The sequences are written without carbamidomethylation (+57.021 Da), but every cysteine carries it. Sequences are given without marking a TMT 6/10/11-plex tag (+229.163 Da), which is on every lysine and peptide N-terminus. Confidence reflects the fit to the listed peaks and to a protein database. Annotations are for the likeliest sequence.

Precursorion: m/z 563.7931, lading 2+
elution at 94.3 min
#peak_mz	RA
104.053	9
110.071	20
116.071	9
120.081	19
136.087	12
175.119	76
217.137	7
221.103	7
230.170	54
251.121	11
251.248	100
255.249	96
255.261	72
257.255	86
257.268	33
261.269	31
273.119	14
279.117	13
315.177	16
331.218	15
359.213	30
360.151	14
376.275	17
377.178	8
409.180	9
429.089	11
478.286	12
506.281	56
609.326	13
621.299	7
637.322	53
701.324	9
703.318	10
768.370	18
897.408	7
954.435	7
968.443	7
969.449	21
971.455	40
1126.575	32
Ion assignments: y1 = 175.119; y3 = 377.178; y5 = 621.299; y6 = 768.370; b1 = 359.213; b2 = 506.281; b3 = 637.322; y2-NH3 = 273.119; y3-NH3 = 360.151; a1 = 331.218; a2 = 478.286; a3 = 609.326; prec = 1126.575; M immonium = 104.053; F immonium = 120.081; tag ion = 230.170
Assignment: EFMISDR (confidence 98%)
Calculated monoisotopic mass: 1125.5691 Da
Precursor mass error: +2.2 ppm
Matched intensity: 40%
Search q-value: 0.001
Taxon: Cyprinodon variegatus

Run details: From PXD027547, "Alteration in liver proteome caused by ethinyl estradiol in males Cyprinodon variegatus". The sample was obtained from Cyprinodon variegatus. Experimental condition: run type: fraction series; material: liver; sex: male; TMT mix: 5 ethinyl estradiol 100 ng/L pools and 5 solvent control (DMSO) pools; time: 7 days exposure. The enzyme used for digestion was trypsin. The measurements were made on LTQ Orbitrap Elite.